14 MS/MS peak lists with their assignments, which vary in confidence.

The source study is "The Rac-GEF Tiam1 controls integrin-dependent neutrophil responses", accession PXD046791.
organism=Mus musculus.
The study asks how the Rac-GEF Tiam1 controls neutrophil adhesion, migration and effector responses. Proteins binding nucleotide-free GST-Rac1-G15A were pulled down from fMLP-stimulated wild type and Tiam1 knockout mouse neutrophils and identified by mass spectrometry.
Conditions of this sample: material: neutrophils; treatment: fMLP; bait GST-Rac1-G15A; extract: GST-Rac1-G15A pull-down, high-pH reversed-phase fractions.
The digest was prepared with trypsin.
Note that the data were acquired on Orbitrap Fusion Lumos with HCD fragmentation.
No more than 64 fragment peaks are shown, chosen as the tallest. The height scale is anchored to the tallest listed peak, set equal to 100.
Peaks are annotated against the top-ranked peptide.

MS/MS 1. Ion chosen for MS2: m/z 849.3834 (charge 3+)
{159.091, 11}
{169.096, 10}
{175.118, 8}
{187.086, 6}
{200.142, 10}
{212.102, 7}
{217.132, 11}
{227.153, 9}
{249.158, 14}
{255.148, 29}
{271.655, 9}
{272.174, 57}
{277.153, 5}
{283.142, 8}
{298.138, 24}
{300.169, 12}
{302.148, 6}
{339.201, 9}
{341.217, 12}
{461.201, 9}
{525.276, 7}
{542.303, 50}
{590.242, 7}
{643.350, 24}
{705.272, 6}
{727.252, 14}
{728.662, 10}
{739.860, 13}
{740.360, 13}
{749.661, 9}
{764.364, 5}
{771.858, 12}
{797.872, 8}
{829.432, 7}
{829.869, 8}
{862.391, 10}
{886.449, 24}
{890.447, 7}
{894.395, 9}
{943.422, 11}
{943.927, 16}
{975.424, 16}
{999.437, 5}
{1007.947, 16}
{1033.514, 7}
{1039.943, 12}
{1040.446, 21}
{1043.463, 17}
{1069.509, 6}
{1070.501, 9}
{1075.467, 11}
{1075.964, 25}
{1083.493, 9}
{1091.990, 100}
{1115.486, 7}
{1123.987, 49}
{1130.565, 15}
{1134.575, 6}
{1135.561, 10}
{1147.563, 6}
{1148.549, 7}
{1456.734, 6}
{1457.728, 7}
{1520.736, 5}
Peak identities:
y1 +R: 175.118
y5: 542.303
y5++: 271.655
y6 +T: 643.350
y7 +W: 829.432
y8 +G: 886.449
y9 +F: 1033.514
y10 +P: 1130.565
y14: 1520.736
y17++ +YED(na): 975.424
y18++ +E: 1039.943
y19++ +A: 1075.467
y20++ +P: 1123.987
y20+++: 749.661
b2 +WL: 300.169
y5-NH3: 525.276
y14-CH4SO: 1456.734
y17-CH4SO++: 943.422
y18-CH4SO++: 1007.947
y19-CH4SO++: 1043.463
y20-CH4SO++: 1091.990
a2: 272.174
internal-PAE: 298.138
internal-PFG: 302.148
internal-PAEY: 461.201
internal-PAEYE: 590.242
internal-PAEYED(na): 727.252
imm(W): 159.091
y17-CH4SO++ isotope: 943.927
y18++ isotope: 1040.446
y19++ isotope: 1075.964
y14-CH4SO isotope: 1457.728
First choice: WLPAEYEDGVSM(ox)PFGWTPGVNR with a sodium ion in place of a proton (+21.982 Da) (unlocalised)
Probability: 90%

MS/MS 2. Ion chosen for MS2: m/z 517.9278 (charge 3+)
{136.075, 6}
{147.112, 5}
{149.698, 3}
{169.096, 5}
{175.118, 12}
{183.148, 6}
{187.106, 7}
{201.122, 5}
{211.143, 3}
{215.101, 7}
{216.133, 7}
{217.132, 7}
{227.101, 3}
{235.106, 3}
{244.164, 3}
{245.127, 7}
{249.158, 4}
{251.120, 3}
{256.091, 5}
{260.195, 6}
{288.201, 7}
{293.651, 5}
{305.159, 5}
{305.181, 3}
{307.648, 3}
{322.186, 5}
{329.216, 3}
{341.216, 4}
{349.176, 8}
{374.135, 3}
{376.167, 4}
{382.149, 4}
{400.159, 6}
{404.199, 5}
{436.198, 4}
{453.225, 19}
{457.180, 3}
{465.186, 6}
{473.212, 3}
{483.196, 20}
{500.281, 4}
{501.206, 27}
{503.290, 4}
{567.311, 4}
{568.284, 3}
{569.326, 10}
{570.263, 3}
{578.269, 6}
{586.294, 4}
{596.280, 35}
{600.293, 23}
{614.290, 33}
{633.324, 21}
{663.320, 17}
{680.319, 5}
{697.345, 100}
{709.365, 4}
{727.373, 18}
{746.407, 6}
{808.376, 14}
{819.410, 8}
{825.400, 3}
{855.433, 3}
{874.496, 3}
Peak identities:
y1 +R: 175.118
y2 +F: 322.186
y3 +M: 453.225
y4 +F: 600.293
y5 +P: 697.345
y5++: 349.176
y6 +Q: 825.400
b3 +(ac)-YGH: 400.159
b4 +T: 501.206
b5 +L: 614.290
b5++: 307.648
b6 +I: 727.373
b7 +Q: 855.433
y2-NH3: 305.159
y3-NH3: 436.198
y5-NH3: 680.319
y6-NH3: 808.376
b3-H2O: 382.149
b4-H2O: 483.196
b5-H2O: 596.280
b6-H2O: 709.365
a2: 235.106
a4: 473.212
a5: 586.294
internal-PF-CO: 217.132
internal-PF: 245.127
internal-PFM: 376.167
imm(Y): 136.075
First choice: (ac)-YGHTLIQPFMFR
Probability: 85%
Mods: acetylation on the N-terminus

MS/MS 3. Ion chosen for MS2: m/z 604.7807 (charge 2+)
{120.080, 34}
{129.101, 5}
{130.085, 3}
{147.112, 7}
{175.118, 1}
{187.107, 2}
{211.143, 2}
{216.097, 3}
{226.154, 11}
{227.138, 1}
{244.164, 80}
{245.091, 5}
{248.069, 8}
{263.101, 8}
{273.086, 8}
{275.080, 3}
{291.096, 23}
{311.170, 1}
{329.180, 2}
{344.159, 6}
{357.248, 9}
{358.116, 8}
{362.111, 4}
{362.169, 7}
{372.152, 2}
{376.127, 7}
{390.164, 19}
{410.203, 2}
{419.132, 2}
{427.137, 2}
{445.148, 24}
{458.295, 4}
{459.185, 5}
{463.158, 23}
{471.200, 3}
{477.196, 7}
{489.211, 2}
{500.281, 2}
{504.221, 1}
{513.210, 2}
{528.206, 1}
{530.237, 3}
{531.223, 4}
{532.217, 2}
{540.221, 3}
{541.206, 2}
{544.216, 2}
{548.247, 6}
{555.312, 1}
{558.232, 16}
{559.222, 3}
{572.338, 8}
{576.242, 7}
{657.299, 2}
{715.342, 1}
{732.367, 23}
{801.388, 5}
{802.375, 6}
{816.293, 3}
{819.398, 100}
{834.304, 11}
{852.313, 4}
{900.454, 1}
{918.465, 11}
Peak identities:
y1 +K: 147.112
y2 +P: 244.164
y3 +L: 357.248
y4 +T: 458.295
y5 +N: 572.338
y6 +C(cam): 732.367
y7 +S: 819.398
y7++: 410.203
y8 +V: 918.465
b2 +(fo)-DF: 291.096
b3 +V: 390.164
b4 +S: 477.196
b7 +C(cam)NT: 852.313
y1-H2O: 129.101
y1-NH3: 130.085
y2-H2O: 226.154
y2-NH3: 227.138
y5-NH3: 555.312
y6-NH3: 715.342
y7-H2O: 801.388
y7-NH3: 802.375
y8-H2O: 900.454
b2-H2O: 273.086
b3-H2O: 372.152
b4-H2O: 459.185
b7-H2O: 834.304
a2: 263.101
a3: 362.169
internal-VS: 187.107
internal-LP: 211.143
internal-NT: 216.097
internal-SC(cam): 248.069
internal-C(cam)N: 275.080
internal-NTL-H2O: 311.170
internal-NTL: 329.180
internal-C(cam)NT-H2O: 358.116
internal-SC(cam)N: 362.111
internal-C(cam)NT: 376.127
internal-SC(cam)NT: 463.158
internal-C(cam)NTL: 489.211
imm(F): 120.080
First choice: (fo)-DFVSC(cam)NTLPK
Probability: 85%
Mods: formylation on the N-terminus and carbamidomethylation on C5

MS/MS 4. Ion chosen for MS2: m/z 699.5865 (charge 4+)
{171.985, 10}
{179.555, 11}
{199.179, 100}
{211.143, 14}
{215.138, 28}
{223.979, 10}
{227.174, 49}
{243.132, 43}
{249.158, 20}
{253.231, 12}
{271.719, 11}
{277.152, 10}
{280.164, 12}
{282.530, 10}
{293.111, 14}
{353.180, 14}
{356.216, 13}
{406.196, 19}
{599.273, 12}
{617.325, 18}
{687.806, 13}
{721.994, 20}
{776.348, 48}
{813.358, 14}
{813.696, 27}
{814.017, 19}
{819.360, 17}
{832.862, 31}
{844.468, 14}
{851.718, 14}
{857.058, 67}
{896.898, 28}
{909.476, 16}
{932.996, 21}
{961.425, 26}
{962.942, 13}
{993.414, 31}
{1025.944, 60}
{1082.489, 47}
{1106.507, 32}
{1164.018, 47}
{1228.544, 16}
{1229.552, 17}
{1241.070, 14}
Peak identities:
y8: 993.414
y9 +L: 1106.507
y13++: 832.862
y14++ +K: 896.898
y15++ +E: 961.425
y16++ +E: 1025.944
y17++ +L: 1082.489
y17+++: 721.994
y18++ +Y: 1164.018
y18+++: 776.348
y19++ +E: 1228.544
y19+++: 819.360
y20+++ +L: 857.058
b2 +LL: 227.174
a2: 199.179
internal-LE-CO: 215.138
internal-LE: 243.132
internal-YL-CO: 249.158
internal-YL: 277.152
internal-EY: 293.111
internal-LLE: 356.216
internal-LEY: 406.196
First choice: LLLEYLEEKYEEHLYERD(-h2o)EGDK
Probability: 10%
Close rivals: LLLEYLEEKYEEHLYERDEGD(-h2o)K - 10%; LLLEYLEEKYEEHLYE(-h2o)RDEGDK - 5%; LLLEYLEEKYEEHLYERDE(-h2o)GDK - 5%
The fragments leave the site open.

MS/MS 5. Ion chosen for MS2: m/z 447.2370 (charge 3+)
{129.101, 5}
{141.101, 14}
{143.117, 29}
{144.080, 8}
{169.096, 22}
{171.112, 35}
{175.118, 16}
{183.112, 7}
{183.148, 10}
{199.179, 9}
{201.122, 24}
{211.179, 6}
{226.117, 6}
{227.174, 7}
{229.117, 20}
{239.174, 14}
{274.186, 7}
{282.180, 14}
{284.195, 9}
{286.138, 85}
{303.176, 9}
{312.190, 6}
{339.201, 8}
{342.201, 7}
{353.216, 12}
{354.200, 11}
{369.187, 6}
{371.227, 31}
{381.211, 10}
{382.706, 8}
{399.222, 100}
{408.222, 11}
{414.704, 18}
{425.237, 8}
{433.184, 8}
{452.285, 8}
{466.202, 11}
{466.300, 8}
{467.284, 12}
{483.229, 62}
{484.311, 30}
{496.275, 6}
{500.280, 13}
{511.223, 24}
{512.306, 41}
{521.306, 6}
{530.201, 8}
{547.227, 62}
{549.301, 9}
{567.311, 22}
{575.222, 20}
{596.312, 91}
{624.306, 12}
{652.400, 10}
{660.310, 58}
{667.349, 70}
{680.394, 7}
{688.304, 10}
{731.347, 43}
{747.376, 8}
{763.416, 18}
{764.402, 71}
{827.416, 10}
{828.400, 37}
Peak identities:
y1 +R: 175.118
y2 +Q: 303.176
y4 +N(-nh3)M(ox): 547.227
y5 +L: 660.310
y6 +A: 731.347
y7 +P: 828.400
y7++: 414.704
b2 +IG: 171.112
b3 +L: 284.195
b4 +D: 399.222
b5 +L: 512.306
b7 +PA: 680.394
y3-NH3: 433.184
y4-CH4SO: 483.229
y4-NH3: 530.201
y5-CH4SO: 596.312
y6-CH4SO: 667.349
y7-CH4SO: 764.402
y7-CH4SO++: 382.706
b4-H2O: 381.211
a2: 143.117
a4: 371.227
a5: 484.311
a7: 652.400
internal-LPA: 282.180
internal-GLD: 286.138
internal-LDL: 342.201
First choice: IGLDLPALN(-nh3)M(ox)QR
Probability: 60%
Close rivals: IGLDLPALNM(ox)Q(-nh3)R - 15%
The fragments leave the site open.

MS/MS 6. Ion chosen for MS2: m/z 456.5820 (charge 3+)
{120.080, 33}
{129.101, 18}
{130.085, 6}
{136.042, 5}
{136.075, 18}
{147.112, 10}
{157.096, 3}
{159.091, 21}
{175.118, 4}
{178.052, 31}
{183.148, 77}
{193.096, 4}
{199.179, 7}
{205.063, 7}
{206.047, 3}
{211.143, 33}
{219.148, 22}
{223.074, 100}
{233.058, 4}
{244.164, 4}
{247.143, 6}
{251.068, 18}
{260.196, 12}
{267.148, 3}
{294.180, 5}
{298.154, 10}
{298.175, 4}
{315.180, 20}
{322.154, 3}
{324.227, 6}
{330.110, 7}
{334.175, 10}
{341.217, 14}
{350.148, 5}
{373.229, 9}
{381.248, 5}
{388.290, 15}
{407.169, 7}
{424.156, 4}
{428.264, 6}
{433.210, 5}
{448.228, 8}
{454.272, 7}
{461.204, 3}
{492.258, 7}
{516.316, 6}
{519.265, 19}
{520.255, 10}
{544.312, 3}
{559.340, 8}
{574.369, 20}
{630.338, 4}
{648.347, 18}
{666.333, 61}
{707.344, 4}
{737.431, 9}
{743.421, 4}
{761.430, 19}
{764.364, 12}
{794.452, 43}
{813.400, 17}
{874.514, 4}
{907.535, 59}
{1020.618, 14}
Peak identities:
y1 +K: 147.112
y2 +I: 260.196
y3 +K: 388.290
y4 +W: 574.369
y5 +Y: 737.431
y6 +G: 794.452
y7 +L: 907.535
y7++: 454.272
y8 +I: 1020.618
y9++ +P: 559.340
y9+++: 373.229
b2 +M(diox)S: 251.068
b4 +PI: 461.204
y1-H2O: 129.101
y1-NH3: 130.085
b2-H2O: 233.058
b3-H2O: 330.110
a1: 136.042
a2: 223.074
a4: 433.210
internal-PI-CO: 183.148
internal-PI: 211.143
internal-SPI: 298.175
internal-WK: 315.180
internal-YW-CO: 322.154
internal-PIL: 324.227
internal-LGY: 334.175
internal-YW: 350.148
internal-PILG: 381.248
internal-GYW: 407.169
internal-WKI: 428.264
internal-LGYW: 520.255
internal-PILGY: 544.312
imm(Y): 136.075
imm(W): 159.091
First choice: M(diox)SPILGYWKIK
Probability: 90%
Mods: dioxidation on M1

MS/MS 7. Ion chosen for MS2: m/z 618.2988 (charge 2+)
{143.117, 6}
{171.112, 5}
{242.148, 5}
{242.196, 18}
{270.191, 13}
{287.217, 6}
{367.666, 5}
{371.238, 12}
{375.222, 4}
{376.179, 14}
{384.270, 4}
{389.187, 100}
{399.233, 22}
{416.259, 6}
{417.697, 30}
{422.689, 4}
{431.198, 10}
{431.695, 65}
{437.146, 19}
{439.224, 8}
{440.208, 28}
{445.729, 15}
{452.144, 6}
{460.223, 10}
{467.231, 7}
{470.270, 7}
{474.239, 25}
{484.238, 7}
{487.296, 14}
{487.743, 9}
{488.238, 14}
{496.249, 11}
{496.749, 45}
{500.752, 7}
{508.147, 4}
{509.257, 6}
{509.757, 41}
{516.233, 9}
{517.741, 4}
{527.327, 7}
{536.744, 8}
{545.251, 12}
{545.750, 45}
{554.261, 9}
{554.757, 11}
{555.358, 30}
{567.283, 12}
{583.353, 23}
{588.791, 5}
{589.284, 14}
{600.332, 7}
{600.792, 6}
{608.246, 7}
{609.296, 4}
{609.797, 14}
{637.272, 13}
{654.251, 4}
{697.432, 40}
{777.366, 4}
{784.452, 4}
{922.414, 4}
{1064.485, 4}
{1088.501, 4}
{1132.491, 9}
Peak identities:
y3 +IDK: 375.222
y5 +PQ: 600.332
y7 +AI: 784.452
b2 +RI: 270.191
b3 +E(fe): 452.144
b9++: 545.251
a2: 242.196
precursor-H2O++: 609.296
First choice: RIEAIPQIDK, carrying an iron(III) ion in place of three protons (+52.911 Da) at an undetermined site
Probability: 35%

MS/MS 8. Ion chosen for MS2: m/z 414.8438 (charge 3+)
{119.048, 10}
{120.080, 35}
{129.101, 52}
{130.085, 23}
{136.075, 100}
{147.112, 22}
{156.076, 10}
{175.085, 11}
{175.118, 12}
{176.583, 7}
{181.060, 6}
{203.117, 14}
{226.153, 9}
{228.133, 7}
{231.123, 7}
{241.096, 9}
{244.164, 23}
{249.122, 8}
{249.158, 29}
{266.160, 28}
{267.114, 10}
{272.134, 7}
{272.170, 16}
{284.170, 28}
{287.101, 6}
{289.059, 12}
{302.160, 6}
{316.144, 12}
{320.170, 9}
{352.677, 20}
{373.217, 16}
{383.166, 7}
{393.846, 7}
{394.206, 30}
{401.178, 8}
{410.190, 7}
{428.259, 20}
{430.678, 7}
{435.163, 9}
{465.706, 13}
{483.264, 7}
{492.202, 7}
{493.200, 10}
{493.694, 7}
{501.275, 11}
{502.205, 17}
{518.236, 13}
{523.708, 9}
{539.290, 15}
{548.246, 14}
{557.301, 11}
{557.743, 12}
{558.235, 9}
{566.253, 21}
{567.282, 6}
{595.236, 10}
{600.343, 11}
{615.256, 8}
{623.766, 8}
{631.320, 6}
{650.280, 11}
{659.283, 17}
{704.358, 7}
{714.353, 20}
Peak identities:
y1 +K: 147.112
y2 +H: 284.170
y3 +C(triox): 435.163
y4 +L: 548.246
y5++ +R: 352.677
y6++ +D: 410.190
y1-H2O: 129.101
y1-NH3: 130.085
y2-H2O: 266.160
y7-H2O++: 465.706
a2: 267.114
imm(F): 120.080
First choice: M(ox)FEDRLC(triox)HK
Probability: 90%
Mods: oxidation on M1 and trioxidation on C7

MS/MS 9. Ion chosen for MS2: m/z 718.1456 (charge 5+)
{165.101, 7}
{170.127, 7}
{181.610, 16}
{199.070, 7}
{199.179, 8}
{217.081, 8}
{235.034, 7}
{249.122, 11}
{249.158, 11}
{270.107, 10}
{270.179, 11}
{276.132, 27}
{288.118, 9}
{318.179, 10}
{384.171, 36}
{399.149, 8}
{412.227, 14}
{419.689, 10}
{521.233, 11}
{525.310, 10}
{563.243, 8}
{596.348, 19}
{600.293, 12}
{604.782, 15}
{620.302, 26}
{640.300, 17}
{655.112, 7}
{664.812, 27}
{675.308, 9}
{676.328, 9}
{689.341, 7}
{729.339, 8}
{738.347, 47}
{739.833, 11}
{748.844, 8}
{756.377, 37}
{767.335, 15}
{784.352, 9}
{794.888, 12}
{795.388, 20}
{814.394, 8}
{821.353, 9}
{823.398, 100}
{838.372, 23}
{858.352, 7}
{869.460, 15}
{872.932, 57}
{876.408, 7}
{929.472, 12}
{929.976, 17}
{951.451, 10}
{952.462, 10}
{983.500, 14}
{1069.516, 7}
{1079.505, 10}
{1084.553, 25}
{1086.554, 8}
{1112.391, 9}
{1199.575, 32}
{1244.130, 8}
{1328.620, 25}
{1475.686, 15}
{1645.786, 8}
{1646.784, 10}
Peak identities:
y3 +H(cam)AK: 412.227
y4 +I: 525.310
y5 +A: 596.348
y6 +C(cam): 756.377
y7 +L: 869.460
y8 +N: 983.500
y9 +T: 1084.553
y10 +D: 1199.575
y10++: 600.293
y11 +E: 1328.620
y11++: 664.812
y12 +F: 1475.686
y12++: 738.347
y13++ +L: 794.888
y14 +G: 1645.786
y14++: 823.398
y15++ +V: 872.932
y16++ +L: 929.472
b2 +FQ: 276.132
b5 +SSA: 521.233
b6 +V: 620.302
b7 +M(ox): 767.335
b8 +A: 838.372
b9 +L: 951.451
b10 +Q: 1079.505
y12-H2O++: 729.339
y14-H2O++: 814.394
internal-SE-H2O: 199.070
internal-SE: 217.081
internal-EAS-H2O: 270.107
internal-LVG: 270.179
internal-EAS: 288.118
internal-GLF: 318.179
y13++ isotope: 795.388
y16++ isotope: 929.976
b9 isotope: 952.462
y14 isotope: 1646.784
First choice: FQSSAVM(ox)ALQEASEAYLVGLFEDTNLC(cam)AIH(cam)AK
Probability: 65%
Close rivals: FQSSAVM(ox)ALQEASEAYLVGLFEDTNLC(cam)AIHAK(cam) - 5%
The fragments leave the site open.

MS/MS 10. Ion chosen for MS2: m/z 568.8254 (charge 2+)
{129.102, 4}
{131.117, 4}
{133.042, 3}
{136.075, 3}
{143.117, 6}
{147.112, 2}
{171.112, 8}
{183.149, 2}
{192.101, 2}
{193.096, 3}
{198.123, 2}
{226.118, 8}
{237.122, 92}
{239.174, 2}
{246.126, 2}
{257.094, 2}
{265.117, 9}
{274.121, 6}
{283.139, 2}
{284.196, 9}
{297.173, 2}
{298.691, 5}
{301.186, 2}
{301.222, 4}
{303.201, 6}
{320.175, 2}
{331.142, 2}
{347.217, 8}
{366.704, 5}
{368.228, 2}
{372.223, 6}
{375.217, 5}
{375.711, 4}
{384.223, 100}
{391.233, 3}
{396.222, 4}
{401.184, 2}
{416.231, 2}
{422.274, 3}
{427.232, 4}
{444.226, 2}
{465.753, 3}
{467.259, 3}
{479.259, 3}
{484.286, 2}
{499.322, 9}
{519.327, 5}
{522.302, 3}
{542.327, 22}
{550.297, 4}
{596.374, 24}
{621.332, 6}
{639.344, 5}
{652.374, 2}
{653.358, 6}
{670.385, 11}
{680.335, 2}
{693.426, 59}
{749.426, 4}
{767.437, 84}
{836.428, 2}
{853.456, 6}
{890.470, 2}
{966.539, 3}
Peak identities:
y1 +K: 147.112
y2 +K(fo): 303.201
y4 +PV: 499.322
y5 +P: 596.374
y5++: 298.691
y6 +P: 693.426
y6++: 347.217
y7 +C(cam): 853.456
y7++: 427.232
y8 +L: 966.539
b2 +AV: 171.112
b3 +L: 284.196
b4 +C(cam): 444.226
y1-H2O: 129.102
y7-NH3: 836.428
a2: 143.117
a4: 416.231
internal-PPPV: 391.233
imm(C(cam)): 133.042
First choice: AVLC(cam)PPPVK(fo)K
Probability: 90%
Mods: carbamidomethylation on C4 and formylation on K9

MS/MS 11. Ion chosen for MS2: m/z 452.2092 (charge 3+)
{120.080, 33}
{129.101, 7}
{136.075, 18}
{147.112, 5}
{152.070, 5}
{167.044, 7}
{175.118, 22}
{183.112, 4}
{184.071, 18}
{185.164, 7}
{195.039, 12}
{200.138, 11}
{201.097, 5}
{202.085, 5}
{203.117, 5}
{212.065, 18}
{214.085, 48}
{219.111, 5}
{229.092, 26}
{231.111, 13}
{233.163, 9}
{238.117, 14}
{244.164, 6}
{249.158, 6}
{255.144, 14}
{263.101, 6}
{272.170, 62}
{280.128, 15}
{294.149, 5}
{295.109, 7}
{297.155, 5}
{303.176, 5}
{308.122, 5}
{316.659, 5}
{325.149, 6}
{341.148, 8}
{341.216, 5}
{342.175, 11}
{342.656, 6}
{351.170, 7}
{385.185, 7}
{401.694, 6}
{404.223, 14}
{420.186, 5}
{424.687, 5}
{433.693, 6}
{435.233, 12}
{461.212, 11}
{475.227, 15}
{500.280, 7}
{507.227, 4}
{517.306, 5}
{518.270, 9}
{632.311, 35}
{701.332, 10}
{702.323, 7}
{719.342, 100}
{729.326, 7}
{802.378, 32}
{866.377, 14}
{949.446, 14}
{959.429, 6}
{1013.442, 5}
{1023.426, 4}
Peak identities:
y1 +R: 175.118
y2 +P: 272.170
y3 +Y: 435.233
y4 +T(-h2o): 518.270
y5 +N: 632.311
y5++: 316.659
y6 +S: 719.342
y7 +M(ox): 866.377
y7++: 433.693
y8 +F: 1013.442
y8++: 507.227
b2 +NN: 229.092
b3 +I: 342.175
y2-NH3: 255.144
y6-H2O: 701.332
y6-NH3: 702.323
y6-H2O++: 351.170
y7-CH4SO: 802.378
y7-CH4SO++: 401.694
y7-H2O++: 424.687
y8-CH4SO: 949.446
y8-CH4SO++: 475.227
b2-NH3: 212.065
b3-NH3: 325.149
a2: 201.097
internal-FM(ox): 295.109
imm(F): 120.080
imm(Y): 136.075
First choice: NNIFM(ox)SNT(-h2o)YPR
Probability: 90%
Mods: oxidation on M5 and dehydration on T8

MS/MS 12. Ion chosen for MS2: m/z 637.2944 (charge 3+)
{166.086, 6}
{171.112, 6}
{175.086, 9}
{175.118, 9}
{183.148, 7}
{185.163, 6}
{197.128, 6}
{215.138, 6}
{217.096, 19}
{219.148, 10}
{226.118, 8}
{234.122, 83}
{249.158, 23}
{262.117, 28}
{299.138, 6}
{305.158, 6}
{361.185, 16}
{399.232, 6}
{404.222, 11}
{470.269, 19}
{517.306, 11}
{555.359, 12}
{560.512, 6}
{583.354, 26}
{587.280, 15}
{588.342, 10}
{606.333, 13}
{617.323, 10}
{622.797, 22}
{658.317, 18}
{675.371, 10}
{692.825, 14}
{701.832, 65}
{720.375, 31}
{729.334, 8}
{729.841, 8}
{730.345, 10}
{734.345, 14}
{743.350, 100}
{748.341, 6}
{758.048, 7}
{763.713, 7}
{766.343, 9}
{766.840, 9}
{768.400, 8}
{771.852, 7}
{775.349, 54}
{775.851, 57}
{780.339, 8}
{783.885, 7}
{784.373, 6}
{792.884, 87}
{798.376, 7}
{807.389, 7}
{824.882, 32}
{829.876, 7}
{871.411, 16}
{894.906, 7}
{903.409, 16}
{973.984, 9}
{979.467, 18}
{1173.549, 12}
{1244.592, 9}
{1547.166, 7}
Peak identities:
y1 +R: 175.118
y5: 606.333
y6 +N: 720.375
y8 +C(cam)V: 979.467
y9 +H(cam): 1173.549
y9++: 587.280
y10 +A: 1244.592
y10++: 622.797
y11++ +A: 658.317
y12++ +S: 701.832
y13++ +M(ox): 775.349
y14++ +V: 824.882
b2 +NF: 262.117
b3 +V: 361.185
y2-NH3: 305.158
y12-H2O++: 692.825
y13-CH4SO++: 743.350
y13-H2O++: 766.343
y13-NH3++: 766.840
y14-CH4SO++: 792.884
a2: 234.122
internal-GL: 171.112
y13++ isotope: 775.851
First choice: NFVM(ox)SAAH(cam)C(cam)VNGLNFR
Probability: 90%
Mods: oxidation on M4, carbamidomethylation on H8 and carbamidomethylation on C9

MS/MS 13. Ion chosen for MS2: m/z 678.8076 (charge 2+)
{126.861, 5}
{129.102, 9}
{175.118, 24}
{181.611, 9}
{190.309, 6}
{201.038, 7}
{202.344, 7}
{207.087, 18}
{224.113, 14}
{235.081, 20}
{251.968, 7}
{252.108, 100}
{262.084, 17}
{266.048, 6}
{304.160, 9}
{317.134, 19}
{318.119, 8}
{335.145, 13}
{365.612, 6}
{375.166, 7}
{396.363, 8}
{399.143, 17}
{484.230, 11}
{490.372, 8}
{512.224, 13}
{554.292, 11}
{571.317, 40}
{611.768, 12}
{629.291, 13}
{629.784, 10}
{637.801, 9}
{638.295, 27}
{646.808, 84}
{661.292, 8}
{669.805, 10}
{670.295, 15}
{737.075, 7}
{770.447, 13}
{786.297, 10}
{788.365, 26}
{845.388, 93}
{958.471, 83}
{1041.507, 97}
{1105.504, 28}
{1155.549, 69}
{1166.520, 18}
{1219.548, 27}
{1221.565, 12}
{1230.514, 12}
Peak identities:
y1 +R: 175.118
y2 +E: 304.160
y4 +PK(ac): 571.317
y6 +GC(cam): 788.365
y7 +G: 845.388
y8 +L: 958.471
y9 +M(ox): 1105.504
y10 +N: 1219.548
b2 +HN: 252.108
b3 +M(ox): 399.143
b4 +L: 512.224
b7 +GGC(cam): 786.297
y4-NH3: 554.292
y9-CH4SO: 1041.507
y10-CH4SO: 1155.549
b2-NH3: 235.081
b3-CH4SO: 335.145
a2: 224.113
a4: 484.230
precursor-CH4SO++: 646.808
precursor-H2O++: 669.805
precursor-NH3++: 670.295
internal-NM(ox): 262.084
internal-NM(ox)L: 375.166
First choice: HNM(ox)LGGC(cam)PK(ac)ER
Probability: 90%
Mods: oxidation on M3, carbamidomethylation on C7 and acetylation on K9

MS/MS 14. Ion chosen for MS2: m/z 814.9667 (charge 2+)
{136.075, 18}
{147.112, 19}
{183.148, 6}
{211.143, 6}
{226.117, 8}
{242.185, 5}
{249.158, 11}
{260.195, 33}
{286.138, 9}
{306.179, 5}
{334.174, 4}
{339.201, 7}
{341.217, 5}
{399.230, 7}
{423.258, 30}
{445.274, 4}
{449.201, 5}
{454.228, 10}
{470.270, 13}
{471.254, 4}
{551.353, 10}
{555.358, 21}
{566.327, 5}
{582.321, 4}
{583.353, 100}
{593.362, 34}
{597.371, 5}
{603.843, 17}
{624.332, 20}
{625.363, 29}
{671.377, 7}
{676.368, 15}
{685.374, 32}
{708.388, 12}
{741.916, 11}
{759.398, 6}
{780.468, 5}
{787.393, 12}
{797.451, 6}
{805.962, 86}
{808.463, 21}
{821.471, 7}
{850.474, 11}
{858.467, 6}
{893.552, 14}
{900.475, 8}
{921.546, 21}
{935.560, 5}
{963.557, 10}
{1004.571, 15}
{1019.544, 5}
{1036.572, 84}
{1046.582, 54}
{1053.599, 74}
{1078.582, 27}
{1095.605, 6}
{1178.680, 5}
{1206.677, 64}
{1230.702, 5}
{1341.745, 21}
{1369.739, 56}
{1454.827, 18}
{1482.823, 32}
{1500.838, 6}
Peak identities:
y1 +K: 147.112
y2 +L: 260.195
y3 +Y: 423.258
y4 +K(ac): 593.362
y5 +D: 708.388
y6 +I: 821.471
y8 +PQ: 1046.582
y10 +AI: 1230.702
b3 +RIE: 399.230
b4 +A: 470.270
b5 +I: 583.353
b7 +PQ: 808.463
b8 +I: 921.546
b9 +D: 1036.572
b10 +K(ac): 1206.677
b10++: 603.843
b11 +Y: 1369.739
b11++: 685.374
b12 +L: 1482.823
b12++: 741.916
y2-H2O: 242.185
y11-H2O: 1341.745
y11-H2O++: 671.377
y12-H2O: 1454.827
b5-NH3: 566.327
b9-NH3: 1019.544
b11-H2O++: 676.368
a5: 555.358
a7: 780.468
a8: 893.552
a10: 1178.680
precursor-H2O++: 805.962
internal-IP-CO: 183.148
internal-IP: 211.143
internal-PQ: 226.117
internal-DK(ac): 286.138
internal-K(ac)Y-CO: 306.179
internal-K(ac)Y: 334.174
internal-IPQ: 339.201
internal-DK(ac)Y: 449.201
internal-PQID: 454.228
internal-PQIDK(ac): 624.332
internal-PQIDK(ac)Y: 787.393
imm(Y): 136.075
First choice: RIEAIPQIDK(ac)YLK
Probability: 90%
Mods: acetylation on K10